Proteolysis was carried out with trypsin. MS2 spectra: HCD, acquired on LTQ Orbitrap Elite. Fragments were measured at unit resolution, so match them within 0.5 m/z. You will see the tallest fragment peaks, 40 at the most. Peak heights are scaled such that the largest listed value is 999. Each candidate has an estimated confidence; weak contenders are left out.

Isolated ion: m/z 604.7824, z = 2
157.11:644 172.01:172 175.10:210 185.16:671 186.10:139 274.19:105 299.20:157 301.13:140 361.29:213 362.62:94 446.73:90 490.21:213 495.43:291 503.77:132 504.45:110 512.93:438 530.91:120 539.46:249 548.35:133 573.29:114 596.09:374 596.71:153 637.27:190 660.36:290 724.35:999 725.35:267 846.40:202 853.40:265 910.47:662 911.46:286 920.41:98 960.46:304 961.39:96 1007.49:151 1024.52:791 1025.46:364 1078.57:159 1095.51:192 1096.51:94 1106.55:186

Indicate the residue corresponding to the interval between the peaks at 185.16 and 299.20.
The residue matching the gap of 114.04 is asparagine (N), residue mass 114.04.

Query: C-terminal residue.
Arginine, written R.

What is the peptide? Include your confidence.
1) LANGESM(+15.99)ESVR [firm, 99%]

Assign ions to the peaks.
ion	m/z
y6	724.35
y9	1024.52
b2	185.16
y8	910.47
a2 or y1-H2O	157.11
y9^2	512.93
precursor-H2O^2	596.09
y9+i	1025.46
y8+i	911.46
y6+i	725.35
y7	853.40
y10-H2O^2	539.46
y3	361.29
y4	490.21
y1	175.10
y10	1095.51
y5	637.27
y10-NH3	1078.57
b3	299.20
y9-NH3	1007.49
y10^2	548.35
y9-H2O^2	503.77
y2	274.19
y10+i	1096.51
y6^2	362.62
y8-H2O^2	446.73

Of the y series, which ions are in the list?
y1, y2, y3, y4, y5, y6, y7, y8, y9 and y10.

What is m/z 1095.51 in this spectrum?
That's y10 at m/z 1095.51, in other words the last 10 residues (ANGESMESVR), charge 1+.

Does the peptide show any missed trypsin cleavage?
The peptide contains none.